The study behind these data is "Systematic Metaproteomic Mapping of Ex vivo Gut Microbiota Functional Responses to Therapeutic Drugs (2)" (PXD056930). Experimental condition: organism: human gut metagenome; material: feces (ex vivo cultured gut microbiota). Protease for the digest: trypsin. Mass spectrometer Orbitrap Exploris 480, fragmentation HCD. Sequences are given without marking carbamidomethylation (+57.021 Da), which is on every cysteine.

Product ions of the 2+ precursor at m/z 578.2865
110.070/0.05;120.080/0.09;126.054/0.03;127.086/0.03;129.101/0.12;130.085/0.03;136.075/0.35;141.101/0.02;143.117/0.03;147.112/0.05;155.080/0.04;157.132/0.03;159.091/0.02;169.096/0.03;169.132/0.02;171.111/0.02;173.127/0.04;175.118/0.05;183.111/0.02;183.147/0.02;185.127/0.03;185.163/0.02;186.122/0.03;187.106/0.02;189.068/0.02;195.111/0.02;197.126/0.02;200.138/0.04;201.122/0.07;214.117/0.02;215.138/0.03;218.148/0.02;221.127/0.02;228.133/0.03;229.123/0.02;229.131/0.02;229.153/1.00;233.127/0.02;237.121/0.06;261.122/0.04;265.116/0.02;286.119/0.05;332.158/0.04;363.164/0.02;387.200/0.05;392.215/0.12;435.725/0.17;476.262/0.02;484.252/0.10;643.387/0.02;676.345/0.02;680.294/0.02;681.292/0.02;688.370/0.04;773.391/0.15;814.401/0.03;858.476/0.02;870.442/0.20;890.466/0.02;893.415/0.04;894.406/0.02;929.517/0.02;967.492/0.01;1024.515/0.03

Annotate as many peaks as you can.
175.118 = y1 +R; 476.262 = y4 +GML; 676.345 = y6 +AE; 773.391 = y7 +P; 387.200 = y7++; 870.442 = y8 +P; 435.725 = y8++; 967.492 = y9 +P; 484.252 = y9++; 1024.515 = y10 +G; 189.068 = b2 +MG; 286.119 = b3 +P; 680.294 = b7

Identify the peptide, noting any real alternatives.
MGPPPAEGMLR - 0.99